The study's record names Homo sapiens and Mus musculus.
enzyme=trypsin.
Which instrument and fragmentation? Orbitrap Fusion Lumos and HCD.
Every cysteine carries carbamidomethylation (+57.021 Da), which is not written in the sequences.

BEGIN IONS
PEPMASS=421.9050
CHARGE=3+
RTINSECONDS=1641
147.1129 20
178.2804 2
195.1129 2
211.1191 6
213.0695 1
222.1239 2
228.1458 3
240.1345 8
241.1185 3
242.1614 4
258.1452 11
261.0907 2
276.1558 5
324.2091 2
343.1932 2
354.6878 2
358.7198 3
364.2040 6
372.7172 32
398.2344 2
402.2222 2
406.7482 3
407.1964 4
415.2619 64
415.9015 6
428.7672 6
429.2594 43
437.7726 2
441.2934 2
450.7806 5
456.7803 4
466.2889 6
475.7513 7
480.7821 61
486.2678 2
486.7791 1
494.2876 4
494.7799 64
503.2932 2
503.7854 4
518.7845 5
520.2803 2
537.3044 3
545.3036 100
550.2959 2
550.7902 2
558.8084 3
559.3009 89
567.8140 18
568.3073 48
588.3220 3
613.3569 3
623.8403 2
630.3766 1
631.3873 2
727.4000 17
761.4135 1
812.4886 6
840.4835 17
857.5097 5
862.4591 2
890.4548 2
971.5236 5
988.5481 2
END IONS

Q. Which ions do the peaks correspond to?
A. y1 (147.1129) | y2 (276.1558) | y3 (407.1964) | y4 (520.2803) | y8^2 (518.7845) | b2 (228.1458) | b4^2 (242.1614) | b6^2 (372.7172) | b7 (857.5097) | b7^2 (429.2594) | b8 (988.5481) | b8^2 (494.7799) | b9^2 (559.3009) | y2-18 (258.1452) | y9-17^2 (588.3220) | b2-17 (211.1191) | b4-17 (466.2889) | b5-17 (613.3569) | b6-17 (727.4000) | b6-17^2 (364.2040) | b7-17 (840.4835) | b8-17 (971.5236) | b8-17^2 (486.2678) | b9-18^2 (550.2959) | b9-17^2 (550.7902) | prec-18^3 (415.9015) | internal-ME (261.0907)

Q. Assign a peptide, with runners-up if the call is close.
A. ARVRFNLMEK - 99%

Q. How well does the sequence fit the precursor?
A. +1.1 ppm, based on a calculated m/z of 421.9045.